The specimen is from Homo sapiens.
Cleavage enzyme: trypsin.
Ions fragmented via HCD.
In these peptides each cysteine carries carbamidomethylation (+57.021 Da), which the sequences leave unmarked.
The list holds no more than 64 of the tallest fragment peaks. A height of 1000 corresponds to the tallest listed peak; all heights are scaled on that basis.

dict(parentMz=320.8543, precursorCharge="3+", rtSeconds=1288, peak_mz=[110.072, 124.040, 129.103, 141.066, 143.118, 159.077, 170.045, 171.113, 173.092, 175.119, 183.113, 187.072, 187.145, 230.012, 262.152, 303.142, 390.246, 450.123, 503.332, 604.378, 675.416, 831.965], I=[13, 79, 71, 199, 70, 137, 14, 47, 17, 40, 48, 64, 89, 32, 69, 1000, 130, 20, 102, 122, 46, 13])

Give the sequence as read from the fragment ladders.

The uncharged mass of the precursor at m/z 320.8543 (3+) is 959.541 Da.

y ladder as read from the C-terminus, with water plus a proton (19.018) as the base:
y1 175.119: +156.101 = R
y2 262.152: +87.033 = S
y3 390.246: +128.094 = K
y4 503.332: +113.086 = L/I
y5 604.378: +101.046 = T
y6 675.416: +71.038 = A
Delta (MH+ - last y): 285.13 = a gap that fits E + R, or V + W (order open)

These steps get as far as {285.13}ATLKSR, leaving the gaps open. L = Leu or Ile.

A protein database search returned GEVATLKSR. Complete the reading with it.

Gap 285.13 -> GEV (285.132)
Whole peptide: calculated 959.540 Da, measured 959.541.

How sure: high
Fragment ions:
175.119 y1
262.152 y2
390.246 y3
503.332 y4
604.378 y5
675.416 y6
187.072 b2
159.077 a2